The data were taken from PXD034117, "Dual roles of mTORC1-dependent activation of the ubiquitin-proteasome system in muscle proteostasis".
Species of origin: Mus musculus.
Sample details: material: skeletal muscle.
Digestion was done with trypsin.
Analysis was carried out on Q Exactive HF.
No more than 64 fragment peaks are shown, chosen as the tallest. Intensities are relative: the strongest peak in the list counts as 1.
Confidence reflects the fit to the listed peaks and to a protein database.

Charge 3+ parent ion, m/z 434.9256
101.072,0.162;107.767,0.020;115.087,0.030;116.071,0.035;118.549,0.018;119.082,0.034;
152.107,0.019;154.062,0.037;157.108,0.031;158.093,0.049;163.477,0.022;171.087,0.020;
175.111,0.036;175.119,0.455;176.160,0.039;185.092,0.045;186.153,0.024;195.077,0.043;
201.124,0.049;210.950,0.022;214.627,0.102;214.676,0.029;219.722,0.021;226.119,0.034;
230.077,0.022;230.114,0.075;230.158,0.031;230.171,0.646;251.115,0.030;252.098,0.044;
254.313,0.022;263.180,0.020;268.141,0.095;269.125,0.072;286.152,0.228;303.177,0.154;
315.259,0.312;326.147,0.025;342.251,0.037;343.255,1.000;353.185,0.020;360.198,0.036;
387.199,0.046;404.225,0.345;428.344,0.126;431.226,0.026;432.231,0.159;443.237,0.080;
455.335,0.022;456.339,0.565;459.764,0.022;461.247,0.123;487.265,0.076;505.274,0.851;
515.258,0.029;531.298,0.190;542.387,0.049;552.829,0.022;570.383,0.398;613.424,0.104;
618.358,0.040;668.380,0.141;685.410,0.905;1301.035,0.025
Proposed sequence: [+229.1629]-LINDLTTQR [99%]
Mods: a TMT 6/10/11-plex tag on the N-terminus; Error: +3.3 ppm; Intensity explained: 78%; Source protein: Myosin-2 (Myh2, G3UW82); Observed mass: 1301.755 Da; Order not shown by the fragments: none
Ion assignments: 175.119 (y1); 303.177 (y2); 404.225 (y3); 505.274 (y4); 618.358 (y5); 343.255 (b1); 456.339 (b2); 570.383 (b3); 685.410 (b4); 157.108 (y1-H2O); 158.093 (y1-NH3); 286.152 (y2-NH3); 387.199 (y3-NH3); 487.265 (y4-H2O); 668.380 (b4-NH3); 315.259 (a1); 428.344 (a2); 542.387 (a3); 230.077 (ND internal); 230.114 (TQ internal); 101.072 (imm Q); 230.171 (cleaved tag)